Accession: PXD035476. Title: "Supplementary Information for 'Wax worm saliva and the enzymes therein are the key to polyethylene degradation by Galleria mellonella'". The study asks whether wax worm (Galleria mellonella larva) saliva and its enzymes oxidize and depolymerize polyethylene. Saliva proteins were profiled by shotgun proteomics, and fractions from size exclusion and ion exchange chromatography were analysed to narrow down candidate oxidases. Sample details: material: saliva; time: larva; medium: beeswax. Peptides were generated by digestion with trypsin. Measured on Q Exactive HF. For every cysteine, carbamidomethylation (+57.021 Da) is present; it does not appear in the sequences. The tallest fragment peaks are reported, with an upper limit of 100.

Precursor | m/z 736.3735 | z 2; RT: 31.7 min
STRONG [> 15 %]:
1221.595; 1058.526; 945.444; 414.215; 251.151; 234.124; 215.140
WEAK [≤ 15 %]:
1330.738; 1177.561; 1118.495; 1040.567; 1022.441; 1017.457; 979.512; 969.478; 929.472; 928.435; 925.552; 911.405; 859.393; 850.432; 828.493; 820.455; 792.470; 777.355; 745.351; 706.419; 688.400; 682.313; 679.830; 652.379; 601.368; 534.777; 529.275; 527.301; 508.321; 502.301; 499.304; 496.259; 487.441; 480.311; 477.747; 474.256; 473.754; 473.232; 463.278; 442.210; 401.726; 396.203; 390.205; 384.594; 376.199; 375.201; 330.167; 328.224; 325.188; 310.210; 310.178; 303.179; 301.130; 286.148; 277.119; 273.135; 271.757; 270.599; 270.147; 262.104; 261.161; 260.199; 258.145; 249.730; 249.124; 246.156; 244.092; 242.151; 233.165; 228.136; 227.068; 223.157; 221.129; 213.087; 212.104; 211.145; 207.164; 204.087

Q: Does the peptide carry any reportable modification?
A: No, none.

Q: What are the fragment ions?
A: {"y2 +AR": 246.156, "y3 +E": 375.201, "y6 +TWD": 777.355, "y8 +PA": 945.444, "y9 +I": 1058.526, "y10 +Y": 1221.595, "y11(2+) +H": 679.830, "b2 +LH": 251.151, "b3 +Y": 414.215, "b4 +I": 527.301, "b3-18": 396.203, "a2": 223.157, "a4": 499.304, "int. IP": 211.145, "int. PAT": 270.147, "int. HY-28": 273.135, "int. HY": 301.130}

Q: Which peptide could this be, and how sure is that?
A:
- LHYIPATWDEAR: 99%

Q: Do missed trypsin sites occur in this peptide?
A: Count: 0.

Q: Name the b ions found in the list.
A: b2, b3 and b4.

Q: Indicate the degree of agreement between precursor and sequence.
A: Theoretical m/z = 736.3701, thus error = +4.7 ppm.

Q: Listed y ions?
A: y2, y3, y6, y8, y9, y10 and y11.